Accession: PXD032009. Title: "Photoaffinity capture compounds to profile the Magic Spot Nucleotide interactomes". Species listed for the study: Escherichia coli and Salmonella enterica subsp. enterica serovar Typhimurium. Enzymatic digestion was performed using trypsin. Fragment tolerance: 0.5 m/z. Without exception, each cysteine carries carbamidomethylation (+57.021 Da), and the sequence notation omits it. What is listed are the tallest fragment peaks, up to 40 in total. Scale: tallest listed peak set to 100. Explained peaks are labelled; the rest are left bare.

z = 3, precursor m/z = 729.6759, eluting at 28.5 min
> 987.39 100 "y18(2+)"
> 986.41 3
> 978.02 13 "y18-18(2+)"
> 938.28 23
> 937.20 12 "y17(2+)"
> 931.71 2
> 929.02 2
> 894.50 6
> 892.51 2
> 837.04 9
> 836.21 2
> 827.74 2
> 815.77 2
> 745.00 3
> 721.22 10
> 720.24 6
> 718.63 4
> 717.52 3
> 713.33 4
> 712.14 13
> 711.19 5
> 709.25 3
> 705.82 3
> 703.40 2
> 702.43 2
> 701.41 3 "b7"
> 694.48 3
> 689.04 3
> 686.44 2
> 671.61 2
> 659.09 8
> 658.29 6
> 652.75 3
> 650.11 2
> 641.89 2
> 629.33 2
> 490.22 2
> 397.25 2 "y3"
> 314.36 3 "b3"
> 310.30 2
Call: TIVSDGKPQ[Deamidated]TDNDTGM[Oxidation]ISYK
Conf.: 0.45
Runners-up: TIVSDGKPQTDN[Deamidated]DTGM[Oxidation]ISYK, 0.35
Too few site-determining ions to place the modification firmly.
Precursor neutral mass: 2186.006 Da